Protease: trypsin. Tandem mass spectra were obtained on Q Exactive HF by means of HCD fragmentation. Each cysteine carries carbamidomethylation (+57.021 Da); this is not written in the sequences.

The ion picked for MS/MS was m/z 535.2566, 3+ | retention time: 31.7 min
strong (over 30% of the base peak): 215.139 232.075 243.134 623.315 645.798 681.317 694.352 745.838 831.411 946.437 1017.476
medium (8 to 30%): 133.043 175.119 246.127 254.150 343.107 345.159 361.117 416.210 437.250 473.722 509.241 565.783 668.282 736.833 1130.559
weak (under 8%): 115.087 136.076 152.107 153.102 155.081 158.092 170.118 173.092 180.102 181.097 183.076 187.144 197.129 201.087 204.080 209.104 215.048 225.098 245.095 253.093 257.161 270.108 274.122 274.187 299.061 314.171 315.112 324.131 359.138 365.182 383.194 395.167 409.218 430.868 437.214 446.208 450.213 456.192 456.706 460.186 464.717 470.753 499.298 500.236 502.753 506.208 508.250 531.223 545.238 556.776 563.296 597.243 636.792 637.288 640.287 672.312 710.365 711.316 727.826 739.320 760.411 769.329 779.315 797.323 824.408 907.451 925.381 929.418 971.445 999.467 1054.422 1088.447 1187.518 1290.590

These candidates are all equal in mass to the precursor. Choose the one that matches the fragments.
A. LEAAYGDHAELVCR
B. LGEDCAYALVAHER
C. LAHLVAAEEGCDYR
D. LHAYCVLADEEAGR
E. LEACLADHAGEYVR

E, i.e. LEACLADHAGEYVR.

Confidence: 0.99
Identified fragments:
| m/z | ion |
|---|---|
| 133.043 | Imm-C(cam) |
| 136.076 | Imm-Y |
| 158.092 | y1-NH3 |
| 173.092 | internal EA-CO |
| 175.119 | y1 |
| 183.076 | internal EA-H2O |
| 201.087 | internal EA |
| 204.080 | internal AC-CO |
| 209.104 | internal HA |
| 215.139 | a2 |
| 225.098 | internal DH-CO |
| 232.075 | internal AC |
| 243.134 | b2 |
| 246.127 | internal CL-CO |
| 253.093 | internal DH |
| 257.161 | y2-NH3 |
| 274.122 | internal CL |
| 274.187 | y2 |
| 314.171 | b3 |
| 324.131 | internal ADH |
| 343.107 | internal EAC-H2O |
| 345.159 | internal ACL |
| 361.117 | internal EAC |
| 395.167 | internal ADHA |
| 416.210 | y7²⁺ |
| 430.868 | y11³⁺ |
| 437.214 | internal LADH |
| 437.250 | y3 |
| 456.192 | b4-H2O |
| 460.186 | internal CLAD |
| 464.717 | y8-H2O²⁺ |
| 473.722 | y8²⁺ |
| 500.236 | y9-H2O²⁺ |
| 509.241 | y9²⁺ |
| 556.776 | y10-H2O²⁺ |
| 565.783 | y10²⁺ |
| 623.315 | y5 |
| 636.792 | y11-H2O²⁺ |
| 637.288 | y11-NH3²⁺ |
| 645.798 | y11²⁺ |
| 672.312 | y12-H2O²⁺ |
| 681.317 | y12²⁺ |
| 694.352 | y6 |
| 736.833 | y13-H2O²⁺ |
| 745.838 | y13²⁺ |
| 831.411 | y7 |
| 929.418 | y8-NH3 |
| 946.437 | y8 |
| 999.467 | y9-H2O |
| 1017.476 | y9 |
| 1130.559 | y10 |
| 1290.590 | y11 |